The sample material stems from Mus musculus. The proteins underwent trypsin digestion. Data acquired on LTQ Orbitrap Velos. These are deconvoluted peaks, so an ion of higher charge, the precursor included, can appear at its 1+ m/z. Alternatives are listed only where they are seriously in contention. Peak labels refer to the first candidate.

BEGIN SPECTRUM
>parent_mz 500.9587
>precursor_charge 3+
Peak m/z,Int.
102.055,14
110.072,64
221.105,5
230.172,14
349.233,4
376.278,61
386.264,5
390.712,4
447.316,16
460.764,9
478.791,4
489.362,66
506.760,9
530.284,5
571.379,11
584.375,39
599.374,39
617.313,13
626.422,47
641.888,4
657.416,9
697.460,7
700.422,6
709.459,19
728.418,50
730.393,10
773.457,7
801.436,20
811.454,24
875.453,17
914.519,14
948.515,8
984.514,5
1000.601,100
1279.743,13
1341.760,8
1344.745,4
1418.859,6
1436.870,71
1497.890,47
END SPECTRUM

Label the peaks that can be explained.
- y2, 489.36
- Imm-H, 110.07
- y1, 376.28
- b5, 728.42
- y3, 626.42
- b4, 599.37
- b6-CH4SO, 811.45
- y4-CH4SO, 709.46
- b6, 875.45
- cleaved tag, 230.17
- Imm-E, 102.06
- a4, 571.38
- b7++, 506.76
- b7-CH4SO, 948.52
- y4, 773.46
- a5, 700.42
- b2, 386.26

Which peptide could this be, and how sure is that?
1. [TMT6plex]-GVNVEM[Oxidation]HLK[TMT6plex] (very high, 99%)

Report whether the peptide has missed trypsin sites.
No missed sites.

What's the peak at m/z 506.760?
m/z 506.760 is b7++: the first 7 residues (GVNVEMH), charge 2+.

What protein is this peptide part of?
Gap junction alpha-1 protein (Gja1, P23242), residues 120 to 128.

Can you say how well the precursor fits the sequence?
The error is +0.5 ppm, given a calculated m/z of 500.9585.